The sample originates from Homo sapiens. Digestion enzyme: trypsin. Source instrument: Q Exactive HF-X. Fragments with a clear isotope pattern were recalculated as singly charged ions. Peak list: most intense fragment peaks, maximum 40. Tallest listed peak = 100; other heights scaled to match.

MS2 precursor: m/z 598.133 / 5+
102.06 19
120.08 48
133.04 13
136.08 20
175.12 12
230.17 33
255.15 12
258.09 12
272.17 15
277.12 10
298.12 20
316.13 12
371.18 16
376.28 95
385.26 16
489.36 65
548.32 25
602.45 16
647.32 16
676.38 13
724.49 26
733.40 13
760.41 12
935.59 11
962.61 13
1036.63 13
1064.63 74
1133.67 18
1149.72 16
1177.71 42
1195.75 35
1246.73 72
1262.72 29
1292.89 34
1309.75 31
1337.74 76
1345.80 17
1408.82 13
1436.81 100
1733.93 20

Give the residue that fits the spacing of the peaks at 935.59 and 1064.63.
Between the peaks lies a gap of 129.04, matching glutamate (E), for which the residue mass is 129.04.

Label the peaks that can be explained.
102.06 imm(E)
120.08 imm(F)
133.04 imm(C(cam))
230.17 intact tag
277.12 internal EF
298.12 internal PMS-18
316.13 internal PMS
376.28 y1
489.36 y2
602.45 y3
724.49 b2
935.59 b4
1036.63 a5
1064.63 b5
1149.72 a6
1177.71 b6
1309.75 a7
1337.74 b7
1408.82 a8
1436.81 b8
1733.93 b11-18

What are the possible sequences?
(tmt)-K(tmt)HPNEIC(cam)VPMSVEFEELLK(tmt), probability 99%

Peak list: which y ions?
y1, y2 and y3.

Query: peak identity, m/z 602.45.
m/z 602.45 is due to y3, that is, the last 3 residues (LLK), charge 1+.

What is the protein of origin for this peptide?
Splicing factor 3A subunit 3 (SF3A3, Q12874), residues 97 to 115.